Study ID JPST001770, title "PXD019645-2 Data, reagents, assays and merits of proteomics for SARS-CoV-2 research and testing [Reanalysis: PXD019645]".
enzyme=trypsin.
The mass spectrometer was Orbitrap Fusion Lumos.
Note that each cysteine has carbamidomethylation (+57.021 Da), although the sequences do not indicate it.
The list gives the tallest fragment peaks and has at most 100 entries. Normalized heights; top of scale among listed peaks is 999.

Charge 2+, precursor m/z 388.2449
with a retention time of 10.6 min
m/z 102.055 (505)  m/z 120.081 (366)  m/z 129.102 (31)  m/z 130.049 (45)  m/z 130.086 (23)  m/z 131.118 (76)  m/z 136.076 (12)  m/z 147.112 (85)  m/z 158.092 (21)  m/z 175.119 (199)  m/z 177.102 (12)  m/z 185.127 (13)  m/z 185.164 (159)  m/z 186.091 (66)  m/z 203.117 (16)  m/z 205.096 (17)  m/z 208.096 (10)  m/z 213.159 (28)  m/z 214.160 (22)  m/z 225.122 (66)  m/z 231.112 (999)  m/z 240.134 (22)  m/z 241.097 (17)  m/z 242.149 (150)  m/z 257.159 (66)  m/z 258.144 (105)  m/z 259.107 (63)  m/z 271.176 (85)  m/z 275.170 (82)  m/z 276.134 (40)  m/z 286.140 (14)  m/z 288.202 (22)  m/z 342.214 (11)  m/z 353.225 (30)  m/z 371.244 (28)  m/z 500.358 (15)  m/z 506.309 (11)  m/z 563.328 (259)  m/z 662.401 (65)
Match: LVGFALR
Estimated confidence: 0.98
PTMs: none | Formula: C37H62N10O8 | Bond coverage: 5 of 6 | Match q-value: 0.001
Annotated peaks: imm(F) 120.081, y_1-17 158.092, y_1 175.119, a_2 185.164, b_2 213.159, y_2-17 271.176, internal GFA 276.134, y_2 288.202, y_3-17 342.214, y_4 506.309, y_5 563.328, y_6 662.401